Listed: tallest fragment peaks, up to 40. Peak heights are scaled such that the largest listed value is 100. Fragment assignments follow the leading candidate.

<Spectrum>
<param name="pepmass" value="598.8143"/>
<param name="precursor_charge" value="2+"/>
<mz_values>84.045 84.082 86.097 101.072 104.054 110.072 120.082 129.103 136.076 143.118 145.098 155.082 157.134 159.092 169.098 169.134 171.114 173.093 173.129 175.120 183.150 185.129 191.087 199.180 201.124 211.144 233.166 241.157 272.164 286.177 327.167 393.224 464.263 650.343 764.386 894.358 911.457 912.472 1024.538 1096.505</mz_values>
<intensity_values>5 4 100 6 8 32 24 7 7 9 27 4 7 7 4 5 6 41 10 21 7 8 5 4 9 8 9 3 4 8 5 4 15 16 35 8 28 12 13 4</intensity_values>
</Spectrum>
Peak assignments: 175.120: y1 +R, 393.224: y3 +FA, 464.263: y4 +A, 650.343: y5 +W, 764.386: y6 +N, 911.457: y7 +F, 1024.538: y8 +L, 173.093: b2 +TA, 286.177: b3 +L, 155.082: b2-H2O, 145.098: a2, 157.134: int AL-CO, 185.129: int AL, 86.097: L/I immonium, 120.082: F immonium, 159.092: W immonium
Top candidate: TALFNWAFAR (0.99)
Modified residues: none
Molecular formula: C58H81N15O13
Mass error: +0.2 ppm
Share of listed intensity explained: 67%
Observed mass: 1195.614 Da

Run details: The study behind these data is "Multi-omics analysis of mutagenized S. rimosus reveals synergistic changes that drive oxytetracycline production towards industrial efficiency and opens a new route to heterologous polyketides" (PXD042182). Species of origin: Streptomyces rimosus subsp. rimosus. Sample conditions: material: cells. Protease for the digest: trypsin. Instrument for these spectra: Q Exactive HF. These are deconvoluted peaks, so an ion of higher charge, the precursor included, can appear at its 1+ m/z.